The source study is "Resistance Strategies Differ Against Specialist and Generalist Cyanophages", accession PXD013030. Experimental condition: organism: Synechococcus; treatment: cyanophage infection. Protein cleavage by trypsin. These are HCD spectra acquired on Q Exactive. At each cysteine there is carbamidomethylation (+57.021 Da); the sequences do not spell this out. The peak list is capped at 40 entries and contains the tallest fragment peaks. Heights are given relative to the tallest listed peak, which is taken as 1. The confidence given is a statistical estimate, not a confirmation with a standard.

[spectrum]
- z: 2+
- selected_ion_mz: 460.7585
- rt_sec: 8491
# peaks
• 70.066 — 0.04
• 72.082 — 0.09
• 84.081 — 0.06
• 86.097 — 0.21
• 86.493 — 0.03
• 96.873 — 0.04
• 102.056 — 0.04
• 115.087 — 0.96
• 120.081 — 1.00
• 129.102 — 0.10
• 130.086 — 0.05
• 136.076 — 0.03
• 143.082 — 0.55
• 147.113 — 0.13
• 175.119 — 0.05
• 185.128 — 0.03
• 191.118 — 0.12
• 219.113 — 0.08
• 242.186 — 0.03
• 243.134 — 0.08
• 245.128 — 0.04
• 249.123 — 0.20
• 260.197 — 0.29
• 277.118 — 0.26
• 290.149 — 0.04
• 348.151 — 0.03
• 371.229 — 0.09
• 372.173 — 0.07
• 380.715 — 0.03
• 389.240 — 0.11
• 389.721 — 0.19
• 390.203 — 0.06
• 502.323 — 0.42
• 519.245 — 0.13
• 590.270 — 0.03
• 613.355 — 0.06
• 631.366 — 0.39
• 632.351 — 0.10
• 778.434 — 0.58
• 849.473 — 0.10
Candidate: AAFEIELK (confidence 99%)
Modified residues: none
Calculated mass: 919.5015 Da
Precursor error: +1.0 ppm
Intensity explained: 92%
Observed mass: 919.502 Da
Stretches of unproven order: none
Marked peaks: imm(K-17) at 84.081, imm(L/I) at 86.097, imm(E) at 102.056, a2 at 115.087, imm(F) at 120.081, y1-18 at 129.102, y1-17 at 130.086, b2 at 143.082, y1 at 147.113, internal AF-28 at 191.118, internal AF at 219.113, y2-18 at 242.186, internal EI at 243.134, internal FE-28 at 249.123, y2 at 260.197, internal FE at 277.118, b3 at 290.149, y3-18 at 371.229, y6-18^2+ at 380.715, y3 at 389.240, y6^2+ at 389.721, internal FEI at 390.203, y4 at 502.323, internal FEIE at 519.245, y5-18 at 613.355, y5 at 631.366, y6 at 778.434, y7 at 849.473